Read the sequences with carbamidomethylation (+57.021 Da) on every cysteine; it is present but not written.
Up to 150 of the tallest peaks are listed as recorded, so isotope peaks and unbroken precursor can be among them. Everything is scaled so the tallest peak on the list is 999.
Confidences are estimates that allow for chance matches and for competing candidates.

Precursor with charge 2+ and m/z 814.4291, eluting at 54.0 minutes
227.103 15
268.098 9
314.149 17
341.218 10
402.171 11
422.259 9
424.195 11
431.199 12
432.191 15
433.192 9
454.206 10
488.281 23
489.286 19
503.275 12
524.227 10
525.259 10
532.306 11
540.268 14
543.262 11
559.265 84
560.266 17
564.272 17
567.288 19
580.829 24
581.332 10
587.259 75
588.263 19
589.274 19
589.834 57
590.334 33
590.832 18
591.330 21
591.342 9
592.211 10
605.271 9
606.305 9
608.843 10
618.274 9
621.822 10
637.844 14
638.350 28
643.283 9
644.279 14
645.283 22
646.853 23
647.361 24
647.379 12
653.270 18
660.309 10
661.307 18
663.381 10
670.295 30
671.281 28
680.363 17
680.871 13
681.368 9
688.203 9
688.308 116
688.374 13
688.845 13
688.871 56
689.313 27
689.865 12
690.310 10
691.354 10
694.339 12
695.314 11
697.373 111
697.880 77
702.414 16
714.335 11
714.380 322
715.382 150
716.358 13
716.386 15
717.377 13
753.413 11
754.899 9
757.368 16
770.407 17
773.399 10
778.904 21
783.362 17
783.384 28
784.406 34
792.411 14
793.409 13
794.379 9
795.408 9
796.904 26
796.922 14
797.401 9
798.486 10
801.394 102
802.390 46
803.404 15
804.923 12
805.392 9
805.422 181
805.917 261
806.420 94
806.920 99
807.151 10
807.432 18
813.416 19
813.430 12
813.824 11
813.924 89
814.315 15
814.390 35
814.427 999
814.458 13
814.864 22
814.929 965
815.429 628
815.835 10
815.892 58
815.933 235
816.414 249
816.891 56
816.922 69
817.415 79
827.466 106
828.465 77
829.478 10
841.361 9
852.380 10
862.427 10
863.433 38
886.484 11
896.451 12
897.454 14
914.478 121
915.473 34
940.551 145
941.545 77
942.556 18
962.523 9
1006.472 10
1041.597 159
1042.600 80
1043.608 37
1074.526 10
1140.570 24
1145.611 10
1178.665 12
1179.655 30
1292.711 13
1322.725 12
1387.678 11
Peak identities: 488.28 [y4]; 714.38 [y6]; 827.47 [y7]; 940.55 [y8]; 1041.60 [y9]; 1178.67 [y10]; 589.83 [y10^2+]; 1292.71 [y11]; 646.85 [y11^2+]; 697.37 [y12^2+]; 778.90 [y13^2+]; 587.26 [b5]; 688.31 [b6]; 801.39 [b7]; 914.48 [b8]; 1140.57 [b10]; 606.31 [b11^2+]; 580.83 [y10-H2O^2+]; 637.84 [y11-H2O^2+]; 638.35 [y11-NH3^2+]; 688.37 [y12-H2O^2+]; 688.87 [y12-NH3^2+]; 770.41 [y13-NH3^2+]; 432.19 [b4-H2O]; 670.30 [b6-H2O]; 671.28 [b6-NH3]; 783.38 [b7-H2O]; 896.45 [b8-H2O]; 897.45 [b8-NH3]; 559.27 [a5]; 660.31 [a6]; 773.40 [a7]; 886.48 [a8]; 805.42 [parent-H2O^2+]; 805.92 [parent-NH3^2+]; 814.43 [parent^2+]; 227.10 [internal PE]; 454.21 [internal TNHT]; 540.27 [internal PEALE]; 433.19 [b4-H2O iso1]; 560.27 [a5 iso1]; 581.33 [y10-H2O^2+ iso1]; 588.26 [b5 iso1]; 590.33 [y10^2+ iso1]; 590.83 [y10^2+ iso2]; 591.33 [y10^2+ iso3]; 697.88 [y12^2+ iso1]; 715.38 [y6 iso1]; 716.39 [y6 iso2]; 806.42 [parent-NH3^2+ iso1]; 806.92 [parent-NH3^2+ iso2]; 814.93 [parent^2+ iso1]; 815.43 [parent^2+ iso2]; 815.93 [parent^2+ iso3]; 828.47 [y7 iso1]; 1042.60 [y9 iso1]; 1043.61 [y9 iso2]
Candidates, best first:
1. AYTNHTLLPEALER	0.99
Molecular formula: C72H114N20O23
Calculated monoisotopic mass: 1626.8366 Da
Error: +4.3 ppm
Share of listed intensity explained: 75%
Bond coverage: 10 of 13
Observed mass: 1626.844 Da
Residues whose order the peaks leave open: P9-E10, L12-R14

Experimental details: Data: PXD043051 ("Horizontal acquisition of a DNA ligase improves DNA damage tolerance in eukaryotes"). The sample material stems from Adineta vaga. Conditions of this sample: material: whole animal soluble protein extract. Cleavage enzyme: trypsin. Measured on timsTOF Pro.